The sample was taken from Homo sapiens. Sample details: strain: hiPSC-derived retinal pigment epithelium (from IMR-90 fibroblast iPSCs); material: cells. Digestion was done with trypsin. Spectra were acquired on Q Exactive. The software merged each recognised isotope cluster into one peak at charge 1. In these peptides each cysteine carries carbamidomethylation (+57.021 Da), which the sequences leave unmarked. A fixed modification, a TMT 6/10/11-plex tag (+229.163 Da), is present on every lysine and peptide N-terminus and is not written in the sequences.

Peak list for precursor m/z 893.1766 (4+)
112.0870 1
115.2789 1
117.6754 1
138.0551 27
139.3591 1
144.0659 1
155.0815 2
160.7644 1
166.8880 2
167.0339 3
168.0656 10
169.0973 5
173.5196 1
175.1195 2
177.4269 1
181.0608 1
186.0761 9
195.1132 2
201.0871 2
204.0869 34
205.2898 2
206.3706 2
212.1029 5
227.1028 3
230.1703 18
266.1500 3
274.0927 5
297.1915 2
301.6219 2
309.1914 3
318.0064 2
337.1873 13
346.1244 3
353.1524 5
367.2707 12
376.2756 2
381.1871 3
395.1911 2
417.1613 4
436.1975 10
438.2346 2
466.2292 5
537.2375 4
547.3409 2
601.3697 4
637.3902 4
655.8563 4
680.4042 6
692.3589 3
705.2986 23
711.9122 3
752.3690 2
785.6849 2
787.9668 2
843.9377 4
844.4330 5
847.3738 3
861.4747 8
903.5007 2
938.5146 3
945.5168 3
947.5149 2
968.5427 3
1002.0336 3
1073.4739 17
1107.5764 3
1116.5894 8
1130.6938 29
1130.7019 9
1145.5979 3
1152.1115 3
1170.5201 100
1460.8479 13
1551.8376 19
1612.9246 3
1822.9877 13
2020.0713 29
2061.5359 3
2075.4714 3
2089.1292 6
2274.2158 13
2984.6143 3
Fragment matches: {"175.1195": "y1+ +R", "436.1975": "y3+ +CT", "705.2986": "y6+ +PGD", "353.1524": "y6++", "847.3738": "y8+ +AA", "1073.4739": "y10+ +PE", "537.2375": "y10++", "1170.5201": "y11+ +P", "1551.8376": "b14+", "861.4747": "b16++ +LG", "1822.9877": "b17+ +T", "947.5149": "b18++ +A", "2020.0713": "b20-H3PO4+", "155.0815": "int PG", "169.0973": "int AP", "195.1132": "int PP", "201.0871": "int EA", "212.1029": "int PGG", "227.1028": "int PE", "266.1500": "int APP", "395.1911": "int APPE", "466.2292": "int PPEAA", "112.0870": "imm. R-NH3", "230.1703": "tag ion"}
Proposed sequence: TLSGGRPGAGPELELGTAGS(+79.97)PGGAPPEAAPGDCTR, 85%
Monoisotopic mass: 3568.6820 Da
Mass error: -1.3 ppm
Explained intensity: 49%
Bond coverage: 10 of 34
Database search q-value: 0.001
Precursor neutral mass: 3568.677 Da